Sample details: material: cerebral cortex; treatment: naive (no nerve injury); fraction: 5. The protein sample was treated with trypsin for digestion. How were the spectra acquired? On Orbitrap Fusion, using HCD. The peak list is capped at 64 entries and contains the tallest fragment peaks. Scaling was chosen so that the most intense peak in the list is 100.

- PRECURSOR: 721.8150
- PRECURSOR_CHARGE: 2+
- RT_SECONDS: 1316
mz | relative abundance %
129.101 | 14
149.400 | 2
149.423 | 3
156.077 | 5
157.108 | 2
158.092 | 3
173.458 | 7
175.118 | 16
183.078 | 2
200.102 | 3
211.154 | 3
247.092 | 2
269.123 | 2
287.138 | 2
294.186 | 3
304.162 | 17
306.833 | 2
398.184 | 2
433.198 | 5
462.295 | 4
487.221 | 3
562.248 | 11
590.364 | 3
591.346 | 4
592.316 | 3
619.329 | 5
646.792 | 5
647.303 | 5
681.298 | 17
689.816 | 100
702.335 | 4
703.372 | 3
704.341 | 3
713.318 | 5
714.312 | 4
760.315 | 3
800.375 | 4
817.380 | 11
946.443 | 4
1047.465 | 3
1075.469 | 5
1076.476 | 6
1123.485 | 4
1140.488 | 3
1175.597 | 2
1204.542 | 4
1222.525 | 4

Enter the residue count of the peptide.
11 residues long.

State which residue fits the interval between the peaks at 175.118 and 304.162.
The residue matching the gap of 129.044 is glutamate (E), residue mass 129.043.

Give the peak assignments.
157.108 y1-H2O; 158.092 y1-NH3; 175.118 y1; 287.138 y2-NH3; 304.162 y2; 433.198 y3; 562.248 y4; 619.329 b5; 689.816 parent-CH4SO++; 760.315 y6-CH4SO; 817.380 b7-CH4SO; 1075.469 b9-CH4SO; 1076.476 b9-CH4SO isotope; 1222.525 y10-CH4SO

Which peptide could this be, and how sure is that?
RVSFEM[Oxidation]DEEER
Estimated confidence: 99%